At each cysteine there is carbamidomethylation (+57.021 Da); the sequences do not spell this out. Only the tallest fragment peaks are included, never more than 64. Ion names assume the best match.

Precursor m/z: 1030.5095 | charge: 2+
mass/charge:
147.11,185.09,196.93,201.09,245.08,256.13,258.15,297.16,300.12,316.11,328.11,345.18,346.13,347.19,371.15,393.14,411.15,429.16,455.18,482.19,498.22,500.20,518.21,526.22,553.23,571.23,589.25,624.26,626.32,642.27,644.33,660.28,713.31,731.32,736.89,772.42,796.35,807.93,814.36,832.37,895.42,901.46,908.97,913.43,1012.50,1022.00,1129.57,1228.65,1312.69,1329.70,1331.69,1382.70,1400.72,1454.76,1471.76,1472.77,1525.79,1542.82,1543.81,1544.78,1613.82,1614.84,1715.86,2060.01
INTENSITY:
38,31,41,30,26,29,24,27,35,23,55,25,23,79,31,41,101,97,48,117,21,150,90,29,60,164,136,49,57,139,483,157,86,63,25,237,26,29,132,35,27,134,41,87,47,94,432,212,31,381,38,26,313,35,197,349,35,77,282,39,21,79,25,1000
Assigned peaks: {"147.11": "y1", "347.19": "y3", "644.33": "y6", "772.42": "y7", "901.46": "y8", "1129.57": "y10", "1228.65": "y11", "1329.70": "y12", "1400.72": "y13", "1471.76": "y14", "1542.82": "y15", "1613.82": "y16", "245.08": "b2", "346.13": "b3", "518.21": "b5", "589.25": "b6", "660.28": "b7", "731.32": "b8", "832.37": "b9", "258.15": "y2-H2O", "626.32": "y6-H2O", "1312.69": "y12-NH3", "1382.70": "y13-H2O", "1454.76": "y14-NH3", "1525.79": "y15-NH3", "328.11": "b3-H2O", "429.16": "b4-H2O", "500.20": "b5-H2O", "571.23": "b6-H2O", "642.27": "b7-H2O", "713.31": "b8-H2O", "814.36": "b9-H2O", "913.43": "b10-H2O", "1012.50": "b11-H2O", "1022.00": "precursor-NH3++", "2060.01": "precursor", "201.09": "int. AE", "345.18": "int. TTAA", "498.22": "int. PAEAE", "1472.77": "y14 M+1"}
Match: EDTTAAAATVVEEKPAEAEK (confidence 99%)
Modifications: none | Elemental formula: C86H142N22O36 | Calculated mass: 2058.9957 Da | Error: +4.2 ppm | Intensity explained: 82% | Backbone bonds with an ion: 14 of 19 | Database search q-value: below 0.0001 | From protein: Calpain catalytic domain-containing protein (SMACR_04079, A0A8S8ZMG9) | Protein positions: 779-798 | Protein's organism: Sordaria macrospora | Measured neutral mass: 2059.004 Da

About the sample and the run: Taxonomy: Sordaria macrospora. Experimental condition: strain: R19027 (wild type); genotype: wild type; genome: PRJNA391581; material: mycelium; time: 7 days; medium: BMM liquid medium; method: trypsin digestion, pH 8. Proteolytic enzyme: trypsin.